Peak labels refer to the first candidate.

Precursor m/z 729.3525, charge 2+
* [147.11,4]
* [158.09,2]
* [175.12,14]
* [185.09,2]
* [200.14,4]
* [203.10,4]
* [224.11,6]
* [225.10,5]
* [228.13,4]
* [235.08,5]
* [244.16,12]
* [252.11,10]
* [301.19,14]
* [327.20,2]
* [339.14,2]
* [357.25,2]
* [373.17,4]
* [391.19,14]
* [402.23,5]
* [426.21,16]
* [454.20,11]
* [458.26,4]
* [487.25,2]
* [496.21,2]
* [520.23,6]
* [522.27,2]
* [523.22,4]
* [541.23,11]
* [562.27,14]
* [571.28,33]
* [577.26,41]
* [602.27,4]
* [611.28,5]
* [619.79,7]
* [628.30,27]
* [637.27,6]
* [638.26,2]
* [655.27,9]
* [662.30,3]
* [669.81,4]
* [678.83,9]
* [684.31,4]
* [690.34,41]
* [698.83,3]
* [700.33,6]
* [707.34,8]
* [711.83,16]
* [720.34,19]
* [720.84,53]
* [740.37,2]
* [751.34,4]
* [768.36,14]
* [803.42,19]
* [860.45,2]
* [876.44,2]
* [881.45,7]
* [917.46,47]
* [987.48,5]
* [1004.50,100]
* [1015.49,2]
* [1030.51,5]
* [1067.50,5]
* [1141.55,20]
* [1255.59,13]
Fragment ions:
175.12: y(1) +R
391.19: y(3) +SE
520.23: y(4) +E
577.26: y(5) +G
690.34: y(6) +I
803.42: y(7) +I
917.46: y(8) +N
1004.50: y(9) +S
1141.55: y(10) +H
571.28: y(10)^2
1255.59: y(11) +N
628.30: y(11)^2
678.83: y(12)^2 +T
203.10: b(2) +TT
454.20: b(4) +NH
541.23: b(5) +S
655.27: b(6) +N
768.36: b(7) +I
881.45: b(8) +I
1067.50: b(10) +GE
158.09: y(1)-NH3
987.48: y(9)-NH3
562.27: y(10)-H2O^2
619.79: y(11)-NH3^2
669.81: y(12)-H2O^2
185.09: b(2)-H2O
523.22: b(5)-H2O
637.27: b(6)-H2O
638.26: b(6)-NH3
751.34: b(7)-NH3
426.21: a(4)
740.37: a(7)
720.34: prec-H2O^2
720.84: prec-NH3^2
200.14: int(NI-CO)
224.11: int(NH-CO)
225.10: int(HS)
228.13: int(NI)
252.11: int(NH)
339.14: int(NHS)
Leading candidate: TTNHSNIIGESER
Reliability: 0.99
Other possibilities: none
Theoretical neutral mass: 1456.6906 Da; Precursor error: -0.1 ppm; Matched intensity: 84%; From protein: Gb|AAC02775.1 (At5g24640, Q9FLU0); Organism: Arabidopsis thaliana; Measured neutral mass: 1456.690 Da

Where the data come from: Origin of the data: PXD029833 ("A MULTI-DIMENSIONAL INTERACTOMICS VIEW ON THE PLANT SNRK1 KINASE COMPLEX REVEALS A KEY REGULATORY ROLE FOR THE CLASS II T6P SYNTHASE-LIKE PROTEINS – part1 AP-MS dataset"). Taxon: Arabidopsis thaliana. Enzyme used for proteolysis: trypsin.